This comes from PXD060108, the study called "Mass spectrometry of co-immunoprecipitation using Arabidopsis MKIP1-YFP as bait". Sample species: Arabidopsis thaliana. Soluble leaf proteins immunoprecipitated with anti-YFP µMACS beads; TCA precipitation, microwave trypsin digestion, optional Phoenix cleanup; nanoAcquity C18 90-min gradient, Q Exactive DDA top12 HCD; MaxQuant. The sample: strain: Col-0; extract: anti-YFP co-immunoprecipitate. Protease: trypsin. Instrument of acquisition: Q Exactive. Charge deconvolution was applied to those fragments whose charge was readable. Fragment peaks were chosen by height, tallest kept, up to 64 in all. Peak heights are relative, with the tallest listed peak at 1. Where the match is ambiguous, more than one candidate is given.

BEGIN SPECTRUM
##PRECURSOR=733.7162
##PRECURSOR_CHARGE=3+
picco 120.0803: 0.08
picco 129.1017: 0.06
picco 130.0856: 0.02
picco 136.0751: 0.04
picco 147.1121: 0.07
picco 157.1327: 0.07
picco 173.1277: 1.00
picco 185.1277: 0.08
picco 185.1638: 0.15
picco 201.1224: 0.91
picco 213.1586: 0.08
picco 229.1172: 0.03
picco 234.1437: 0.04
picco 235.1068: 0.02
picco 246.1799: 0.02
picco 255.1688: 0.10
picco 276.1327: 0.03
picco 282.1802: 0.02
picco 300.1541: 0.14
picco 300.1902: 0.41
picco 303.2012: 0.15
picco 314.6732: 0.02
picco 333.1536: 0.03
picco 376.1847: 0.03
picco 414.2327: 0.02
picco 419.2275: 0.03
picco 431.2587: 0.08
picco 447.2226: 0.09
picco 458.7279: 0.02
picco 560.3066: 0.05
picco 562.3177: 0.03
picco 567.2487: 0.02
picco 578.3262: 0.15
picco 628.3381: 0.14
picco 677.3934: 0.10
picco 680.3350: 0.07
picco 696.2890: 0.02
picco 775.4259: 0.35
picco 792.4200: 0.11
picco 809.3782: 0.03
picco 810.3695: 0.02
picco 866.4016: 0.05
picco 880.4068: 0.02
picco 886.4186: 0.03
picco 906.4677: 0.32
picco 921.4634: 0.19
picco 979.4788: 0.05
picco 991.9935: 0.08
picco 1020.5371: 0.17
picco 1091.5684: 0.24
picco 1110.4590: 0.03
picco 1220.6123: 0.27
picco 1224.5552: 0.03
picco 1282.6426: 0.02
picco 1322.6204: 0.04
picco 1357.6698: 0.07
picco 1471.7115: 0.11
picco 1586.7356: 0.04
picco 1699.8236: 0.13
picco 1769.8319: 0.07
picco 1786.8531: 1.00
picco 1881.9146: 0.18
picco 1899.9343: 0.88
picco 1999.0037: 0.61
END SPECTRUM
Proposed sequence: SLVLSLDNHEAVEDVFQGVK (prob. 99%)
PTMs: none | Formula: C97H155N25O33 | Precursor mass error: +2.2 ppm | Share of listed intensity explained: 80% | Bond coverage: 18 of 19 | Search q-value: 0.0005 | Source protein: AAA-ATPase At3g28540 (At3g28540, Q9LH82) | Precursor neutral mass: 2198.127 Da
Fragment matches: 120.0803 imm F; 129.1017 y1-H2O; 130.0856 y1-NH3; 147.1121 y1; 173.1277 a2; 185.1638 int LV-CO; 201.1224 b2; 213.1586 int LV; 229.1172 int LD; 246.1799 y2; 276.1327 int FQ; 282.1802 b3-H2O; 300.1541 int EAV; 300.1902 b3; 303.2012 y3; 333.1536 int FQG; 414.2327 y4-NH3; 431.2587 y4; 578.3262 y5; 677.3934 y6; 792.4200 y7; 921.4634 y8; 1020.5371 y9; 1091.5684 y10; 1220.6123 y11; 1357.6698 y12; 1471.7115 y13; 1586.7356 y14; 1699.8236 y15; 1769.8319 y16-NH3; 1786.8531 y16; 1881.9146 y17-H2O; 1899.9343 y17; 1999.0037 y18